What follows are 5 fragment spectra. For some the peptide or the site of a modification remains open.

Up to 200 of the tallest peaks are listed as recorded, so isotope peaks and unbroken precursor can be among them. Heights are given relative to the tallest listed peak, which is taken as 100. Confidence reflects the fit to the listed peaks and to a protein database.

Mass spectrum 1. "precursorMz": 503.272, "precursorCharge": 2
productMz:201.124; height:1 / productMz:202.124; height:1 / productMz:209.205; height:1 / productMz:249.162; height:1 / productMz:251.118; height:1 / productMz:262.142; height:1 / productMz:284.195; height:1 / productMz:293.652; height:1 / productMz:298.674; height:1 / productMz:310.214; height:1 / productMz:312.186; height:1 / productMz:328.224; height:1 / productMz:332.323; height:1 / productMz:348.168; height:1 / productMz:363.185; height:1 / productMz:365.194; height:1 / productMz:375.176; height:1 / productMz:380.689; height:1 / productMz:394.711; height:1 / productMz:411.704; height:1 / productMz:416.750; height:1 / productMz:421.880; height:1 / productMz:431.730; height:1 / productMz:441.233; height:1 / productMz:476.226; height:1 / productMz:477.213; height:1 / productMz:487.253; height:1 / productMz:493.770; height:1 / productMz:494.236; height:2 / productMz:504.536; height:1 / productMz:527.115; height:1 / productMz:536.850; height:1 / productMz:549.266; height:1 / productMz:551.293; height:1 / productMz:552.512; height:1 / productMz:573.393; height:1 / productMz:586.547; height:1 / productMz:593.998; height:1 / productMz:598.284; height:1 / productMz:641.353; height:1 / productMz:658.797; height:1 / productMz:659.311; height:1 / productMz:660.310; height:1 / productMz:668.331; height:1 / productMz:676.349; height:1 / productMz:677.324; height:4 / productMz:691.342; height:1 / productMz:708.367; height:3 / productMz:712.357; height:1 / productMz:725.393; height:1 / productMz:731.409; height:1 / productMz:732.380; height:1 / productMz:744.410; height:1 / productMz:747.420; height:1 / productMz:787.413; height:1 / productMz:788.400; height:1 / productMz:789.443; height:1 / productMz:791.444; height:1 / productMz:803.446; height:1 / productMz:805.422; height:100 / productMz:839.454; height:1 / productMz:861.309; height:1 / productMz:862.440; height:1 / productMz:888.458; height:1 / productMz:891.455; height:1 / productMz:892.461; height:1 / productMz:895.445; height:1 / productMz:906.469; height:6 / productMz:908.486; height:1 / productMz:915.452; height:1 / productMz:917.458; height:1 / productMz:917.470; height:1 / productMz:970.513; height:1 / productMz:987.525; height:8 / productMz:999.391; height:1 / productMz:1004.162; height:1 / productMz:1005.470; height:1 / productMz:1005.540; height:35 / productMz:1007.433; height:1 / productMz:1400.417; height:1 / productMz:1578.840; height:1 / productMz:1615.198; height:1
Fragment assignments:
262.142	y2
310.214	b2-H2O
328.224	b2
363.185	y3
493.770	precursor-H2O 2+
549.266	y4
659.311	y5-H2O
660.310	y5-NH3
677.324	y5
725.393	b5-H2O
891.455	y6
892.461	y6 13C
Proposed sequence: LK[+86.0368]QWTDK isolated at M+1
Est. probability: 35%
Competing matches: none

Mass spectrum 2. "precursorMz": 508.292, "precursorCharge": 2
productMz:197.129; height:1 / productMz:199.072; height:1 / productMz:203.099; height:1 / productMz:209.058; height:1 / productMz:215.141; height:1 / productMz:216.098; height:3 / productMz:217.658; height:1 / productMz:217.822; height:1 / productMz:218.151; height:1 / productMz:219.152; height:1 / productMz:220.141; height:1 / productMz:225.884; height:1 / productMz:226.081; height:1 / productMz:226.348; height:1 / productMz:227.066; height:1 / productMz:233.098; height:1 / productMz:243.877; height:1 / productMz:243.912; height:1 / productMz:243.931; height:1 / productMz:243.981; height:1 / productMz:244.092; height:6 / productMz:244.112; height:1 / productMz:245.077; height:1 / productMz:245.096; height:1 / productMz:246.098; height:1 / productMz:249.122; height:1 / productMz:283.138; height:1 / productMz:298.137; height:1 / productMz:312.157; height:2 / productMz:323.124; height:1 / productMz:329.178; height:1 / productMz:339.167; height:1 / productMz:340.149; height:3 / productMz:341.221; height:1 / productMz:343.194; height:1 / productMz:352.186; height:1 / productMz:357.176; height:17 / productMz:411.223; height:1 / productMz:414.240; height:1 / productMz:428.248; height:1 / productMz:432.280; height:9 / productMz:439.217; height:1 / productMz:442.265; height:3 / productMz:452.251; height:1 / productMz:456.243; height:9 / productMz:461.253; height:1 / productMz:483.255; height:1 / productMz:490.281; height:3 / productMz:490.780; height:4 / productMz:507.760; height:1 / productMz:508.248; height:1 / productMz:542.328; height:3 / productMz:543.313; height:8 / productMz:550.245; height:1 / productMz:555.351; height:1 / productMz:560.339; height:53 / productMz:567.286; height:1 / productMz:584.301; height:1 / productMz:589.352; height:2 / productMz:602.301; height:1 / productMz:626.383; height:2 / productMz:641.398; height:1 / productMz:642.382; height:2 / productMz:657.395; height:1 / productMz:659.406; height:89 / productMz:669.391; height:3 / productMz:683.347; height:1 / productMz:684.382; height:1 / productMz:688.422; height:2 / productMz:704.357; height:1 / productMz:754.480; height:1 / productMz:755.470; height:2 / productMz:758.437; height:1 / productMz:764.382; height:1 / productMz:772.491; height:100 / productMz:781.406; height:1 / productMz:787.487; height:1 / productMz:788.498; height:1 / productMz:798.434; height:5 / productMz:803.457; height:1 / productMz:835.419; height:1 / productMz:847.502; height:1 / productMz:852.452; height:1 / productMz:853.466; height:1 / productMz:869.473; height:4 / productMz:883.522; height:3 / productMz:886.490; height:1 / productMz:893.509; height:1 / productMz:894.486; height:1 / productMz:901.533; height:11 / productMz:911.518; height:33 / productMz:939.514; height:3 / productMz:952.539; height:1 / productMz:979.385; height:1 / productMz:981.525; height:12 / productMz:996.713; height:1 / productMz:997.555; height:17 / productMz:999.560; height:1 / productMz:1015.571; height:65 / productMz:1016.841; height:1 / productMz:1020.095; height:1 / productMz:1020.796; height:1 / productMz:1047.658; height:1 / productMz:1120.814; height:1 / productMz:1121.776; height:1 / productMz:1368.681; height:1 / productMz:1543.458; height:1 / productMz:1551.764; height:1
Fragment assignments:
216.098	a2
218.151	y2
226.081	b2-H2O
227.066	b2-NH3
244.092	b2
245.096	b2 13C
329.178	a3
339.167	b3-H2O
340.149	b3-NH3
343.194	internal QK[+86.0368]
357.176	b3
428.248	a4
432.280	y3
439.217	b4-NH3
442.265	y7-H2O 2+
456.243	b4
542.328	y4-H2O
543.313	y4-NH3
555.351	internal LVQK[+86.0368]
560.339	y4
584.301	b5
642.382	y5-NH3
659.406	y5
755.470	y6-NH3
772.491	y6
781.406	b6-NH3
798.434	b6
869.473	b7
883.522	y7-H2O
901.533	y7
1015.571	precursor
Proposed sequence: NELVQK[+86.0368]AK
Est. probability: 90%
Competing matches: none

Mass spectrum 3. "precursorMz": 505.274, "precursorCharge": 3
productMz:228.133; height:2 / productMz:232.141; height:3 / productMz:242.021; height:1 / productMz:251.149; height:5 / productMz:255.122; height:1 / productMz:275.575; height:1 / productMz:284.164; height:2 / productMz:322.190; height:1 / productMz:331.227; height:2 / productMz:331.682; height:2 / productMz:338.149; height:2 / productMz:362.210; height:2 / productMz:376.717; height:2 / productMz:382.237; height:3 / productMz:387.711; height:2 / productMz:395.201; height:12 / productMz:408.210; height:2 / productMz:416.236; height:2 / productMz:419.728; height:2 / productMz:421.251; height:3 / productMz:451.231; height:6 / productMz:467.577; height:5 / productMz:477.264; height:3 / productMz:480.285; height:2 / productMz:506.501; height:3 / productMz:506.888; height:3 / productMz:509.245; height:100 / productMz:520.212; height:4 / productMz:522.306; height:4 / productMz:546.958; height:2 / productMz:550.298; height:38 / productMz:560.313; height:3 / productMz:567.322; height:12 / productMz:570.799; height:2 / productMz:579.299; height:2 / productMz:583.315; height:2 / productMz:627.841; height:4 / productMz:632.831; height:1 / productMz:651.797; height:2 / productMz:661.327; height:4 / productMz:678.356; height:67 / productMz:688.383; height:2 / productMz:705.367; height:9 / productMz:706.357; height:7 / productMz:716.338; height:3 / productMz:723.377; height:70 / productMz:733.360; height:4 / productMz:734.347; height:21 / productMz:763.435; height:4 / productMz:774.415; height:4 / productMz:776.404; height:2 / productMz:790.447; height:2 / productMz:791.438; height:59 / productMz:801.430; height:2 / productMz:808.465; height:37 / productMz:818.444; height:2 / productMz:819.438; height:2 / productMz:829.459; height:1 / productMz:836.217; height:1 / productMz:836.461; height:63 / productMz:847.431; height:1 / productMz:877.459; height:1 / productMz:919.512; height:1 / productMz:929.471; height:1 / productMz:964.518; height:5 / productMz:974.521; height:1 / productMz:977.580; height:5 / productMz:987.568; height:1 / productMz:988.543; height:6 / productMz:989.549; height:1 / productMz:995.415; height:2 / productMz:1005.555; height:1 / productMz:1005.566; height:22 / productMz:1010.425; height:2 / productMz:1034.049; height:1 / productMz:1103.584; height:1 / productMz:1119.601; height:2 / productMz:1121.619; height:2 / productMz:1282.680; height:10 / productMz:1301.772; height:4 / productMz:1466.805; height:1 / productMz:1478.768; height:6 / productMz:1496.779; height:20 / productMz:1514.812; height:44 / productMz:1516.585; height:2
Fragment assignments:
228.133	internal VQ
232.141	y2
251.149	b2
255.122	y4 2+
322.190	b3
387.711	b7-NH3 2+
395.201	y3
451.231	b4
467.577	y11 3+
509.245	y4
522.306	a5
550.298	b5
560.313	b9 2+
632.831	b10-H2O 2+
661.327	b6-NH3
678.356	b6
706.357	y5-NH3
723.377	y5
774.415	b7-NH3
791.438	b7
819.438	y6-NH3
836.461	y6
964.518	y7
977.580	a8
987.568	b8-H2O
988.543	b8-NH3
989.549	b8-NH3 13C
1005.566	b8
1119.601	b9
1282.680	b10
Proposed sequence: IHAEVQLK[+86.0368]NYGR
Est. probability: 90%
Competing matches: none

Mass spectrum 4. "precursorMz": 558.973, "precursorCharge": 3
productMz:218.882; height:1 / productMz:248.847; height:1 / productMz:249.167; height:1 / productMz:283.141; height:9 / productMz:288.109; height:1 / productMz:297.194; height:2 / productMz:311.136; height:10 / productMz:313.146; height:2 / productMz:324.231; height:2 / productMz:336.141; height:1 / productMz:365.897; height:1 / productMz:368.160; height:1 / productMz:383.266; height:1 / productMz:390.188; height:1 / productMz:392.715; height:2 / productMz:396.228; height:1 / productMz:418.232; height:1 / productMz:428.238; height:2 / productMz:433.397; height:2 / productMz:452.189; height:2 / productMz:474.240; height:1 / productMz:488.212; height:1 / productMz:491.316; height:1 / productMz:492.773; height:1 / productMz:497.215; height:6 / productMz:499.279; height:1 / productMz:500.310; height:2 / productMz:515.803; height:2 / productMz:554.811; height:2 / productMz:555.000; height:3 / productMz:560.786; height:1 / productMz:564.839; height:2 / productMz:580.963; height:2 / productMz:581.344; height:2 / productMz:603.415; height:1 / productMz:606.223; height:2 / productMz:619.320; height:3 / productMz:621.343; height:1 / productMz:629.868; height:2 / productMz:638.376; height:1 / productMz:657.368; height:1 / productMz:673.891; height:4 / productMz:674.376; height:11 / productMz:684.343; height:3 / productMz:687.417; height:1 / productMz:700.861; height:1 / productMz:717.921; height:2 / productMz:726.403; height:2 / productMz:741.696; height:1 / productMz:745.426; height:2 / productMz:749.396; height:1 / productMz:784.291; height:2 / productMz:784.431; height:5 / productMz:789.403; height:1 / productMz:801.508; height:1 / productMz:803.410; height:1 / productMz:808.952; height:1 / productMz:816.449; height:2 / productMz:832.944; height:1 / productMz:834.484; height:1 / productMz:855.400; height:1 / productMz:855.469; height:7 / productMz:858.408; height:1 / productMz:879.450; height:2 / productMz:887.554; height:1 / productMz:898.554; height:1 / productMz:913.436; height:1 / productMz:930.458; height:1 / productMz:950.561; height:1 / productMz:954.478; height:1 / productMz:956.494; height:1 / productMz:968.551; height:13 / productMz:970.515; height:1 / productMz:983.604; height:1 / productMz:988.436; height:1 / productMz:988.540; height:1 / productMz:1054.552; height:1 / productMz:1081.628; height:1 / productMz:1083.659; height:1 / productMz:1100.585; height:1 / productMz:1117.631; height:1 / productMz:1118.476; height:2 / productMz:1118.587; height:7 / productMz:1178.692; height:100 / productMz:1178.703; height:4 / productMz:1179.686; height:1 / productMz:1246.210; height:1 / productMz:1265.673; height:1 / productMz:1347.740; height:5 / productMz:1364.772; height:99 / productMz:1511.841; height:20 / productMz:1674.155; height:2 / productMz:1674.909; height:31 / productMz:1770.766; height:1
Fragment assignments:
283.141	a2
311.136	b2
392.715	y6 2+
428.238	y7 2+
497.215	b3
581.344	y10-NH3 2+
673.891	y11-H2O 2+
674.376	y11-NH3 2+
784.431	y6
855.469	y7
968.551	y8
1081.628	y9
1178.692	y10
1179.686	y10 13C
1347.740	y11-NH3
1364.772	y11
1511.841	y12
1674.909	precursor
Proposed sequence: YFWPLLAGHQK[+86.0368]TK
Est. probability: 85%
Competing matches: YFWPLLAGHQKTK[+86.0368] - 5%
Localization is not certain.

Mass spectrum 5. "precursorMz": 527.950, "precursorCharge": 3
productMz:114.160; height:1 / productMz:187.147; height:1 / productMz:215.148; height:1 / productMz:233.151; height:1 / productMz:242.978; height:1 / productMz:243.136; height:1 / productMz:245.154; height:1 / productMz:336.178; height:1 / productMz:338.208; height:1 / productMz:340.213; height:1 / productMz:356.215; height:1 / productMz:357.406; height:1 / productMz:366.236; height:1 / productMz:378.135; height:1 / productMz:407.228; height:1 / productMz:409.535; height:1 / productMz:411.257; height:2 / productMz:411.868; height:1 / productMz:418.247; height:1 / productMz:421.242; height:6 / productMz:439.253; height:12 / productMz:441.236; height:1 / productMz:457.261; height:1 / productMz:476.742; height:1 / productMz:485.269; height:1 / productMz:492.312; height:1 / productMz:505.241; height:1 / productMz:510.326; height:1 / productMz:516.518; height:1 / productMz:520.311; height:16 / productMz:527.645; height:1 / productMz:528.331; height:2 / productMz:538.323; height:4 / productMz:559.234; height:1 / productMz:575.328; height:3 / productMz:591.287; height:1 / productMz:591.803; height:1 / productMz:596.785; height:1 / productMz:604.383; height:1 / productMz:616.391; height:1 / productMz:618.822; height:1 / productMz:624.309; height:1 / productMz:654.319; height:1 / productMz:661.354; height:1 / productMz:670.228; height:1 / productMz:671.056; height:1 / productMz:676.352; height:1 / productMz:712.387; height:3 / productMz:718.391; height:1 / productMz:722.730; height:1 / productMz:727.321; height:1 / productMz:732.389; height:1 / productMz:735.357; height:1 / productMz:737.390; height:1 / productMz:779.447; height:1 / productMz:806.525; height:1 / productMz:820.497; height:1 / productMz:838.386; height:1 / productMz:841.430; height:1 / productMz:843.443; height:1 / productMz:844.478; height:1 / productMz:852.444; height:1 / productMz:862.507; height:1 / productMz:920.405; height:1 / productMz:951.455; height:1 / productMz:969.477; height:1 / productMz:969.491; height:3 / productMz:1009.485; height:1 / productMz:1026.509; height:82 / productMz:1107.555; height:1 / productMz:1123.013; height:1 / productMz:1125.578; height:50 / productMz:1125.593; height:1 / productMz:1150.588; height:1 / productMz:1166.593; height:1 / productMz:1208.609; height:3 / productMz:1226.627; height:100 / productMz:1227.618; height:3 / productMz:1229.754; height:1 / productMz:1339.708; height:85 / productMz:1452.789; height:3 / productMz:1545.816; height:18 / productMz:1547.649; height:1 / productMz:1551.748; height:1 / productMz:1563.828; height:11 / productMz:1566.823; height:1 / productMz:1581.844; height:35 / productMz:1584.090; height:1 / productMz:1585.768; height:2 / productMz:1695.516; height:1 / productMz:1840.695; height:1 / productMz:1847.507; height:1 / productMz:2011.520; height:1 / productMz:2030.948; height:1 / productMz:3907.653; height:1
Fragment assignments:
243.136	b2
338.208	b3-H2O
356.215	b3
439.253	b4-H2O
457.261	b4
505.241	y7-NH3 2+
538.323	b5-H2O
575.328	y3
661.354	y10-H2O 2+
712.387	y4
718.391	y11-NH3 2+
841.430	y5
852.444	b8-H2O
969.491	y6
1009.485	y7-NH3
1026.509	y7
1125.578	y8
1208.609	y9-H2O
1226.627	y9
1339.708	y10
1452.789	y11
1581.844	precursor
Proposed sequence: ELLTVGQEHWK[+86.0368]R
Est. probability: 90%
Competing matches: none

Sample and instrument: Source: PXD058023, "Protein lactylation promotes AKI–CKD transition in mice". Origin (species): Mus musculus. The digestion used trypsin. Recorded on timsTOF Pro. Fragment peaks have been charge-reduced to 1+ wherever their charge could be determined.